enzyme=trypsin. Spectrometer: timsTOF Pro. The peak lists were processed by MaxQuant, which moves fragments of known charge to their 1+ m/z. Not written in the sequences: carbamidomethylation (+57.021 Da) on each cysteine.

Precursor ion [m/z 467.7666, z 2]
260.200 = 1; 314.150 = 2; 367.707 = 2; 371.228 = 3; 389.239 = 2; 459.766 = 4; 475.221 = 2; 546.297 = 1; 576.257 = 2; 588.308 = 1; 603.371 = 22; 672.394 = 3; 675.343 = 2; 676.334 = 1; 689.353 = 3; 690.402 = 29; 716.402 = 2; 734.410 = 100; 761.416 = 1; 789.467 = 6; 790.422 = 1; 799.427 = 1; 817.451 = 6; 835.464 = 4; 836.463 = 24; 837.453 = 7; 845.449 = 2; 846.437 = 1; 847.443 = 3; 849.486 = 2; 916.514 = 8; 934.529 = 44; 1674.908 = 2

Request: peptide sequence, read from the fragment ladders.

The precursor, m/z 467.7666 with charge state 2+, has neutral mass 933.519 Da.

y series read C-terminus first; origin at water plus a proton (19.018):
y2 260.200: +241.182 = a gap that fits K + L/I (order open)
y3 389.239: +129.039 = E
y 603.371: +214.132 = a gap that fits L/I + T (order open)
y 734.410: +131.039 = M
y 835.464: +101.054 = T
Intact peptide (MH+) less the final y ion: 99.06 = V

b ladder, read from the N-terminal end, beginning with a proton (1.007):
b 546.297: +545.290 = an unresolved gap
b 675.343: +129.046 = E
Spacing between the final b ion and MH+ minus water: 241.17 = a gap that fits K + L/I (order open)

Result: VTM[214.132]E[241.182], incomplete where a mass is shown.

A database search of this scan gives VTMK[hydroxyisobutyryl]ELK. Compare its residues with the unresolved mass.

K[hydroxyisobutyryl] accounts for the 214.132 gap (calc. 214.132).
LK accounts for the 241.182 gap (calc. 241.179).
Its calculated mass is 933.521 Da, and the precursor gives 933.519.

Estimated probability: 0.90
Peaks accounted for: 260.20 y2; 314.15 b3-H2O; 367.71 y5^2+; 371.23 y3-H2O; 389.24 y3; 475.22 int MK[hydroxyisobutyryl]E; 546.30 b4; 588.31 int MK[hydroxyisobutyryl]EL; 603.37 y4; 675.34 b5; 716.40 y5-H2O; 734.41 y5; 817.45 y6-H2O; 835.46 y6; 934.53 precursor